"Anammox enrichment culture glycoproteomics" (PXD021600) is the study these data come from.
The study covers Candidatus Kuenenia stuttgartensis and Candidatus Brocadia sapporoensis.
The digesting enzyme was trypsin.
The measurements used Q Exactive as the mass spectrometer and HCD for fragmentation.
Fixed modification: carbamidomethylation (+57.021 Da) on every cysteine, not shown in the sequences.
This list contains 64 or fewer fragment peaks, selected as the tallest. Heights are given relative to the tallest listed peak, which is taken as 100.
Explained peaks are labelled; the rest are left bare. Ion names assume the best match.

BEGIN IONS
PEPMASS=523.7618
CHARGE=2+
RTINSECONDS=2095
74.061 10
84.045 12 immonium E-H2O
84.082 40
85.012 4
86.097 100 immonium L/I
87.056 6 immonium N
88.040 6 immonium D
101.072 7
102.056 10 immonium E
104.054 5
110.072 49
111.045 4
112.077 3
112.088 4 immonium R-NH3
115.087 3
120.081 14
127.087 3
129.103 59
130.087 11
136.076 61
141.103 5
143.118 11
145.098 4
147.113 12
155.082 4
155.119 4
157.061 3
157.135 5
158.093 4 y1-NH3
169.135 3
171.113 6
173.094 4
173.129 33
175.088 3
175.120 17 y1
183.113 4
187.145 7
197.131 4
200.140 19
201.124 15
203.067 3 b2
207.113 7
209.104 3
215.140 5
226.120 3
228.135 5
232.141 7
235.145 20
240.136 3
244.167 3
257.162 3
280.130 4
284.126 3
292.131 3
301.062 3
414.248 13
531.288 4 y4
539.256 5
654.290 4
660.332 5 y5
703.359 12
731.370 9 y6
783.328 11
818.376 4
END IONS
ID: SDIAEEINR (very strong)
Modifications: none
Precursor mass error: +4.8 ppm
Explained intensity: 25%
Backbone bonds with an ion: 5 of 8
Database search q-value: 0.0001
Source protein: YicC family protein (yicC, Q1Q4T4)
Residues: 219-227
Order not fixed by the main ion series: S1-D2, E6-N8